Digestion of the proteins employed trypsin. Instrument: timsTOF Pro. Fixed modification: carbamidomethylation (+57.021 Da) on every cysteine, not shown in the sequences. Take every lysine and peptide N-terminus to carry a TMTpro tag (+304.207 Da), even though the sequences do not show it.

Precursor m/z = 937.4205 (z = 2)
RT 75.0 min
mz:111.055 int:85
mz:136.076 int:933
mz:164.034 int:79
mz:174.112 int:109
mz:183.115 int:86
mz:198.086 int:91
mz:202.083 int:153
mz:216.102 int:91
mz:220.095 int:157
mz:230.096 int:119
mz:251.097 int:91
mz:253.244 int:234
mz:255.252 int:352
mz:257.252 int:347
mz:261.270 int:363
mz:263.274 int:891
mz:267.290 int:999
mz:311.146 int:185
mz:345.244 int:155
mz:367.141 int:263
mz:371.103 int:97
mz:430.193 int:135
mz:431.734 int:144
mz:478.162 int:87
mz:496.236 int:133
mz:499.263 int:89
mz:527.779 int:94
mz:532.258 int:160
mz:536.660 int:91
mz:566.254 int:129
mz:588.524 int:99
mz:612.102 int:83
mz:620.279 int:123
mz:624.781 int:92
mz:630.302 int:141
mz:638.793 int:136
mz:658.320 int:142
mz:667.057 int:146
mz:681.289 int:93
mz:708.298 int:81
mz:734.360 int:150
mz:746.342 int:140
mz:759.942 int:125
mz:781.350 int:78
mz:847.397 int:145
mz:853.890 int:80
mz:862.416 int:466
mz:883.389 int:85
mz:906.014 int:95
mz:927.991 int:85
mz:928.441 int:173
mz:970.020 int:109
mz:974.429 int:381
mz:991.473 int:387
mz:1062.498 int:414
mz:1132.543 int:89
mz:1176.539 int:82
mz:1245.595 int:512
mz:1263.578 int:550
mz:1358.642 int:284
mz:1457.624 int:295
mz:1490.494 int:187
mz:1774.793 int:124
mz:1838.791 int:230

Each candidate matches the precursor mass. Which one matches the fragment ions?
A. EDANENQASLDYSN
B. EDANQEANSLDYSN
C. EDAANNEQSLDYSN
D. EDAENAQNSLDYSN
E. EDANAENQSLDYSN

Choice B (EDANQEANSLDYSN). Number of matched b and y ions: 4 for A, 8 for B, 3 for C, 4 for D and 4 for E.

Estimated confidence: 0.99
Explained peaks:
220.095 y2
883.389 y8
734.360 b4
862.416 b5
991.473 b6
1062.498 b7
1176.539 b8
1263.578 b9
202.083 y2-H2O
974.429 b6-NH3
1358.642 b10-H2O
430.193 internal NSLD
136.076 Imm-Y